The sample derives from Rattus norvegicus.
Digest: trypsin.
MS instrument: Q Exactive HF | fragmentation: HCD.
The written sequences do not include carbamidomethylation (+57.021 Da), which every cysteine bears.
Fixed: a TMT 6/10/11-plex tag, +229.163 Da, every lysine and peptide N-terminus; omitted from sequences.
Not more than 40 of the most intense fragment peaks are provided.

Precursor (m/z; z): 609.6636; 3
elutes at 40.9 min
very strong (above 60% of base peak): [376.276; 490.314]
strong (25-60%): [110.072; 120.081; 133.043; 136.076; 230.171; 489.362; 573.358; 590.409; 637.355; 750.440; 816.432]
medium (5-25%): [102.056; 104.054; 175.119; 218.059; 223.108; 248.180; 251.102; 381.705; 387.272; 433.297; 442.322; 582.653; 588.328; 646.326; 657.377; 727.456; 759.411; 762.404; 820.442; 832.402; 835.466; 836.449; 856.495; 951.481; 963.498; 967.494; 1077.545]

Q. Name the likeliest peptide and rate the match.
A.
- TEEGLGFNIM(ox)GGK: almost certain, 99%

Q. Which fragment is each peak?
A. 102.056 (E immonium) | 104.054 (M immonium) | 120.081 (F immonium) | 230.171 (tag ion) | 376.276 (y_1) | 433.297 (y_2) | 490.314 (y_3) | 573.358 (y_4-CH4SO) | 588.328 (p-CH4SO+++) | 637.355 (y_4) | 646.326 (b_4) | 750.440 (y_5) | 759.411 (b_5) | 816.432 (b_6) | 963.498 (b_7) | 1077.545 (b_8)

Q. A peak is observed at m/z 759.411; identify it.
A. The m/z 759.411 peak is b_5, meaning the first 5 residues (TEEGL), charge 1+.

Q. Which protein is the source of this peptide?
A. Protein lin-7 homolog C (Lin7c, Q792I0), residues 99 to 111.